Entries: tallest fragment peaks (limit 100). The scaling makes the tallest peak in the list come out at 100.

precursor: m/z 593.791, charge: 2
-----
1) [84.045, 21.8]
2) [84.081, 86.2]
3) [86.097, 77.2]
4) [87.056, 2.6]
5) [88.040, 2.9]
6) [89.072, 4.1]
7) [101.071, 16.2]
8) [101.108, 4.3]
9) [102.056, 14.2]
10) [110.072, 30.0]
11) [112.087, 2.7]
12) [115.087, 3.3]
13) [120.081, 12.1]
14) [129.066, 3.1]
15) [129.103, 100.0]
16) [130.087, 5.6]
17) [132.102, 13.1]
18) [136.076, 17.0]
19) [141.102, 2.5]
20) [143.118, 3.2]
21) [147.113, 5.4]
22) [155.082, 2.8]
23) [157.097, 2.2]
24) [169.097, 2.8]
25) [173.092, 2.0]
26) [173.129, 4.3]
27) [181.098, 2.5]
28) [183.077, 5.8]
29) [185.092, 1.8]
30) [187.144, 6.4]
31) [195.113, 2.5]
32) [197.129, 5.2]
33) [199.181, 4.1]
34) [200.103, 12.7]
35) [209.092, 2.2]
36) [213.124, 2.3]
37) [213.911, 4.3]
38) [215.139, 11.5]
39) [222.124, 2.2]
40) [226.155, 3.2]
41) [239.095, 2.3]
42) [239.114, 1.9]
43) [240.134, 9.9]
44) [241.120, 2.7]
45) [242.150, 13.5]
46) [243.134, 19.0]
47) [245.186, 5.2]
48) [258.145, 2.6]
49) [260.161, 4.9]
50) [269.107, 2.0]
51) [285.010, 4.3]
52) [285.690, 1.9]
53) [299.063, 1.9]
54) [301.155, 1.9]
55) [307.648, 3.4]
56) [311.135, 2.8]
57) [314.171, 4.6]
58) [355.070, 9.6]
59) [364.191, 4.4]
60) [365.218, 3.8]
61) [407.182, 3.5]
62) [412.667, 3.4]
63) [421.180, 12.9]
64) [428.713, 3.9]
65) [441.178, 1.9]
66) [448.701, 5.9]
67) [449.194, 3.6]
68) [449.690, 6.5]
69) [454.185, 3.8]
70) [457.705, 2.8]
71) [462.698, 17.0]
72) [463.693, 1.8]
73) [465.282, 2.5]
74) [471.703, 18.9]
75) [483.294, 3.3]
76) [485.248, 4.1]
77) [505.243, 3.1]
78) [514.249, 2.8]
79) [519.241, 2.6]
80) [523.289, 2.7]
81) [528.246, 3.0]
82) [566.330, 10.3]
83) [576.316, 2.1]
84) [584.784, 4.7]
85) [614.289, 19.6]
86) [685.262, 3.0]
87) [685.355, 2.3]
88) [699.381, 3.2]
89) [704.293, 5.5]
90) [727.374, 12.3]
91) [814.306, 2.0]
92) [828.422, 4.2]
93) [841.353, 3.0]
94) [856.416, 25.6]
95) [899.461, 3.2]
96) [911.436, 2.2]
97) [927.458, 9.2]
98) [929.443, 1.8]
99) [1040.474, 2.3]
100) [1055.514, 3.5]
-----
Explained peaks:
m/z 132.102: y1
m/z 245.186: y2
m/z 483.294: y4
m/z 929.443: y8
m/z 258.145: b2
m/z 704.293: b6
m/z 841.353: b7
m/z 421.180: b7²⁺
m/z 471.703: b8²⁺
m/z 528.246: b9²⁺
m/z 465.282: y4-H2O
m/z 911.436: y8-H2O
m/z 1040.474: y9-H2O
m/z 240.134: b2-H2O
m/z 241.120: b2-NH3
m/z 412.667: b7-NH3²⁺
m/z 462.698: b8-H2O²⁺
m/z 519.241: b9-H2O²⁺
m/z 101.108: a1
m/z 584.784: parent-H2O²⁺
m/z 84.045: imm E-H2O
m/z 84.081: imm K-NH3
m/z 86.097: imm L/I
m/z 88.040: imm D
m/z 102.056: imm E
m/z 110.072: imm H
Call: KEADEMHTLL
Estimated confidence: very likely
Mods: none | Calculated mass: 1185.5700 Da | Bonds covered: 5 of 9 | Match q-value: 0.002 | Observed mass: 1185.567 Da | Order not shown by the fragments: K1-E2, A3-M6

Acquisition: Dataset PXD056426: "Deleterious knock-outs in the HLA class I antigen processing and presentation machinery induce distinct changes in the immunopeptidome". The sample was sourced from Homo sapiens. No digest: the peptides were measured without adding a protease. Acquired on Q Exactive HF with HCD.